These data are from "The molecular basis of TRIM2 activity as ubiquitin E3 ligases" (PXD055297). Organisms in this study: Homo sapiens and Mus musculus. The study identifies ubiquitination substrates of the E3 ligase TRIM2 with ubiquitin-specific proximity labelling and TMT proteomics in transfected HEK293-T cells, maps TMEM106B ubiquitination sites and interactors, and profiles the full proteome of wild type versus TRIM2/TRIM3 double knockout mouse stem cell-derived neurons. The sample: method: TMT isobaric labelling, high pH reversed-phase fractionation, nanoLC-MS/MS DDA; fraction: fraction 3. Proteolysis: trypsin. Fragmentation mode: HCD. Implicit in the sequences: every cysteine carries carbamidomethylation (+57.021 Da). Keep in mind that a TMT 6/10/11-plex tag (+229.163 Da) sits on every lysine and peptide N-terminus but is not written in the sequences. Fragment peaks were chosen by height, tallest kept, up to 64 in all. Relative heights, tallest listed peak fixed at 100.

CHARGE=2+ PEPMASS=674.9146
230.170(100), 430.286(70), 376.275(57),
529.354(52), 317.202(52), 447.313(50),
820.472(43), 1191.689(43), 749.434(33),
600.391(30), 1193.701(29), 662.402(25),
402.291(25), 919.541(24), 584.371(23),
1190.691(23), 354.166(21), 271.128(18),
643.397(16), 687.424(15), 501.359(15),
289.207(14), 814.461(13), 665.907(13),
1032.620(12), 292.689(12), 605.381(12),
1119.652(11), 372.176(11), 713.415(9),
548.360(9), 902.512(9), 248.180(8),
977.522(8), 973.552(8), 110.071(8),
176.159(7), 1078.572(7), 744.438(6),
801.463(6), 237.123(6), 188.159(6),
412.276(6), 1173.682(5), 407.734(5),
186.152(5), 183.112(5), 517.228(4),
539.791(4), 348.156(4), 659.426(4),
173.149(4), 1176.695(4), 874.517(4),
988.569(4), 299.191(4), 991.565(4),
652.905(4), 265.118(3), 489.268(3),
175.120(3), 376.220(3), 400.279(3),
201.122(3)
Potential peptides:
- SLVASGGTAK (prob. 99%)
PTMs: only the fixed ones
Chemical formula: C53[13C]8H107N13[15N]2O18
Theoretical neutral mass: 1347.8128 Da
Intensity explained: 66%
Cleavages seen: 9 of 9
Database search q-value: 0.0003
Protein match: Bifunctional purine biosynthesis protein ATIC (Atic, Q9CWJ9)
Location: 30-39
Residues the ladder does not order: none
Annotated peaks: 376.28: y1+, 447.31: y2+, 548.36: y3+, 605.38: y4+, 662.40: y5+, 749.43: y6+, 820.47: y7+, 919.54: y8+, 1032.62: y9+, 317.20: b1+, 430.29: b2+, 529.35: b3+, 600.39: b4+, 687.42: b5+, 744.44: b6+, 801.46: b7+, 902.51: b8+, 973.55: b9+, 412.28: b2-H2O+, 289.21: a1+, 402.29: a2+, 501.36: a3+, 659.43: a5+, 874.52: a8+, 665.91: precursor-H2O++, 230.17: whole tag